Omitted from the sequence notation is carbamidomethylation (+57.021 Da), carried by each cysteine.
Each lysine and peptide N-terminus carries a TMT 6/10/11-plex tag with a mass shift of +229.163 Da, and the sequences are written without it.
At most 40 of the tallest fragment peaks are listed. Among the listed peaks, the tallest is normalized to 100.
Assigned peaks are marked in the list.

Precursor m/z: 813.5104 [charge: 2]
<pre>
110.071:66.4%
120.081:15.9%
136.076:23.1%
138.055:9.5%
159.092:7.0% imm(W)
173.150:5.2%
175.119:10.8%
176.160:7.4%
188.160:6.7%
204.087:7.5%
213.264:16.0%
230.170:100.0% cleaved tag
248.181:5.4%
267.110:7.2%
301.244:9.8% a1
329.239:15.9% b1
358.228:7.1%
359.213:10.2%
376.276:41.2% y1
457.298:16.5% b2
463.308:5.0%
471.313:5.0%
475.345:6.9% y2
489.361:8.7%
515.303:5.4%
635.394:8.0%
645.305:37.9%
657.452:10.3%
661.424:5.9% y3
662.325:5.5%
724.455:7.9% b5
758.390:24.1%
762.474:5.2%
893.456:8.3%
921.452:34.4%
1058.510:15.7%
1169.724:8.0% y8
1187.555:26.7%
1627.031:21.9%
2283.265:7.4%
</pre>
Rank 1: VQPGLLQWVK - very strong
Modified residues: only the fixed ones | Chemical formula: C72[13C]8H130N16[15N]2O17 | Calculated mass: 1625.0070 Da | Explained intensity: 34% | Bonds covered: 6 of 9 | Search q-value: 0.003 | Source protein: Dermokine (DMKN, Q6E0U4) | Precursor neutral mass: 1625.006 Da | Order not shown by the fragments: P3-L5, L6-Q7

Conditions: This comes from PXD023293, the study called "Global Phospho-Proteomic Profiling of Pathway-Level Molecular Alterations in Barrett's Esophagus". Taxonomy: Homo sapiens. Peptides were generated by digestion with trypsin. Acquisition instrument: Q Exactive HF-X. These are deconvoluted peaks, so an ion of higher charge, the precursor included, can appear at its 1+ m/z.